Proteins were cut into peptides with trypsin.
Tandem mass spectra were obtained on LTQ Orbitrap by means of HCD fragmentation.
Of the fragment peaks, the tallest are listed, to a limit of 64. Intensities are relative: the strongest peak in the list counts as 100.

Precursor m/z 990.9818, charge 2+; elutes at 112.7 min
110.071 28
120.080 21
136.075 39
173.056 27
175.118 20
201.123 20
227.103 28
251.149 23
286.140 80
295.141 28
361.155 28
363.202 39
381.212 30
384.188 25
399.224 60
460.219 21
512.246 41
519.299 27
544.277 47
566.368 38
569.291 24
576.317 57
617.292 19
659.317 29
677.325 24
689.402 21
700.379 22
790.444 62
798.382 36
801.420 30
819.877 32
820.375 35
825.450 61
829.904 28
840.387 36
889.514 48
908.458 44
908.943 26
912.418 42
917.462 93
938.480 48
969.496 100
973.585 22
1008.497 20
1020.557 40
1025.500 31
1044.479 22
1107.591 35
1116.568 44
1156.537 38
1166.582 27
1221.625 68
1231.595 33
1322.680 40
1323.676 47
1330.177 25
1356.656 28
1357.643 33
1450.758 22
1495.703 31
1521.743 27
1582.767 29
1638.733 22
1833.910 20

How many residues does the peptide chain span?
17 residues long.

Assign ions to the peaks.
immonium F (120.080), immonium Y (136.075), b1+ (173.056), y1+ (175.118), b2+ (286.140), b3-H2O+ (381.212), b3+ (399.224), b5-H2O+ (569.291), y9+ (969.496), y10+ (1116.568), y11+ (1231.595), y13+ (1495.703)

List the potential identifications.
- [+43.0058]-ELLSTYDFPGDDTPVIR: 85%

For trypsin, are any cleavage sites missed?
It has none.